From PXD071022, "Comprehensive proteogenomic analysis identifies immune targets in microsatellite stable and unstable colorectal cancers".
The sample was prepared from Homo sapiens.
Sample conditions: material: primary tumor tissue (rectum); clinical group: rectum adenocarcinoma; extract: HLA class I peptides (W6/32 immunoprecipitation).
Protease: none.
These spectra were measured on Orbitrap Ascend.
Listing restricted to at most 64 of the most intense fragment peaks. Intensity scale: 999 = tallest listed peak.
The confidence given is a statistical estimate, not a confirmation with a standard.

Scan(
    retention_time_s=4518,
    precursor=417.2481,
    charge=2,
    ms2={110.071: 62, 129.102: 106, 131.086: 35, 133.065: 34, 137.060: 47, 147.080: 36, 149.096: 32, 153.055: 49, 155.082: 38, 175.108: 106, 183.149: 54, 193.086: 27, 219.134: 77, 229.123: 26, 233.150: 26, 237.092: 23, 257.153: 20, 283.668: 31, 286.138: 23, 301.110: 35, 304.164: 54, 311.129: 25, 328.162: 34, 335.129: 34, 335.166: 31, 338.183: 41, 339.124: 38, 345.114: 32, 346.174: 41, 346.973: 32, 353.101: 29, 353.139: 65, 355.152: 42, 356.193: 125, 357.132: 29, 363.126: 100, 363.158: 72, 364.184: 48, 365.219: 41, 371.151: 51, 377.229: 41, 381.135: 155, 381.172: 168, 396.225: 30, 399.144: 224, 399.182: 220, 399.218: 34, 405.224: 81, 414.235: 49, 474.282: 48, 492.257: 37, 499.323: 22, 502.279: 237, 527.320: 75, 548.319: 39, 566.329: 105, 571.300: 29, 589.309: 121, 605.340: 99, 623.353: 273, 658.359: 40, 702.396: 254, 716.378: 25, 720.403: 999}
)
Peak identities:
mz,ion
219.134,y2
356.193,y3
566.329,y5
283.668,y5(2+)
623.353,y6
720.403,y7
365.219,b4
702.396,b7
338.183,y3-H2O
548.319,y5-H2O
605.340,y6-H2O
183.149,a2
155.082,int(PG)
405.224,int(GPLH)
502.279,int(PGPLH)
589.309,int(PGPLHS)
110.071,Imm-H
Best hit: LPGPLHSL [secure]
Error: +1.1 ppm | Matched intensity: 51% | Backbone bonds with an ion: 7 of 7 | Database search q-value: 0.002 | Protein: Nesprin-2 (SYNE2, Q8WXH0) | Protein positions: 5468-5475 | Taxon: Homo sapiens | Residues the ladder does not order: none